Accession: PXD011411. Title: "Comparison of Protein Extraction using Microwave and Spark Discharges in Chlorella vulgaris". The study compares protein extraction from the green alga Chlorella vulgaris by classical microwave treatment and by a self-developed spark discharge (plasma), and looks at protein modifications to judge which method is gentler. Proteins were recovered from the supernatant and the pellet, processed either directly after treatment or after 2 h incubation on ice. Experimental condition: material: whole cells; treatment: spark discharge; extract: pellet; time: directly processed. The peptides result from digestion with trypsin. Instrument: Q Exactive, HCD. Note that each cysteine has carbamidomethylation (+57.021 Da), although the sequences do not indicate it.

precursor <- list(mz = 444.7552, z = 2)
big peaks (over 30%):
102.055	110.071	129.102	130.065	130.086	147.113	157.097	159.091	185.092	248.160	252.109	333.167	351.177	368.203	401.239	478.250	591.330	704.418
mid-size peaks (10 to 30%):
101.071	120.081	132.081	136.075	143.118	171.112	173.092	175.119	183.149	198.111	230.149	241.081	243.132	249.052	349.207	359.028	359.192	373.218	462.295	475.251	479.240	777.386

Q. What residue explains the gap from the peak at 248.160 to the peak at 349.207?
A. Here the gap is 101.047, a match for threonine (T) with its residue mass of 101.048.

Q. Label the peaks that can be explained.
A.
102.055: immonium E
129.102: y1-H2O
130.086: y1-NH3
147.113: y1
157.097: a2
185.092: b2
230.149: y2-H2O
248.160: y2
349.207: y3
401.239: y7^2
462.295: y4
591.330: y5
704.418: y6

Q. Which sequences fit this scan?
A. SPLELTTK (firm)

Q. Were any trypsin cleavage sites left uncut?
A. None present.

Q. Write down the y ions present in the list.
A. y1, y2, y3, y4, y5, y6 and y7.

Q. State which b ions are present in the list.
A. b2.